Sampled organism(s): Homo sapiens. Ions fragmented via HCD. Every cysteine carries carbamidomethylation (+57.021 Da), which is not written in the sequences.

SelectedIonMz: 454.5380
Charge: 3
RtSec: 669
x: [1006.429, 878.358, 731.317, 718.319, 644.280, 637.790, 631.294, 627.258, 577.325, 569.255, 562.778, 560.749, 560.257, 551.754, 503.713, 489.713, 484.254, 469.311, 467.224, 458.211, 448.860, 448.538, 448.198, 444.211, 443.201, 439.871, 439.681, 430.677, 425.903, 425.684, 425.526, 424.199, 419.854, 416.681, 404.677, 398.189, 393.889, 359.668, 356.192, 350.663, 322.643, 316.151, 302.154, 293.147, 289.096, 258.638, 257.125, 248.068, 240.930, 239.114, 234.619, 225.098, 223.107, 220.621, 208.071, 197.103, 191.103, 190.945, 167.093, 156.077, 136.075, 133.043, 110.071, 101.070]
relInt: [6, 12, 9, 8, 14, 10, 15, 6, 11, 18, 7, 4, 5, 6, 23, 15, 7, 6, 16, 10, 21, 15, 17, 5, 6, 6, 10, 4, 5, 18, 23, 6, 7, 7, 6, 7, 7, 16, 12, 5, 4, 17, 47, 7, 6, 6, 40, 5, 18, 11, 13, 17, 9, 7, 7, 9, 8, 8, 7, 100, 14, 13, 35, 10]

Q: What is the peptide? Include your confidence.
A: SHRSYSCQVTH (0.99)

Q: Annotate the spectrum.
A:
y1	156.077
y2	257.125
imm. H	110.071
y10+++	425.526
b8++	503.713
precursor-NH3+++	448.860
y9++	569.255
b5++	316.151
b2	225.098
y4-NH3	467.224
b6++	359.668
b5	631.294
precursor-H2O+++	448.538
y5	644.280
imm. Y	136.075
b4++	234.619
imm. C(cam)	133.043
y3	356.192
b7	878.358
y2-H2O	239.114
imm. Q	101.070
b7++	439.681
y10++	637.790
y6	731.317
a2	197.103
b6	718.319
b3++	191.103
y4	484.254
y5-NH3	627.258
b8	1006.429
internal-CQ	289.096
b6-H2O++	350.663
y9-H2O++	560.257
internal-SC	248.068
y9-NH3++	560.749
b7-H2O++	430.677
y5++	322.643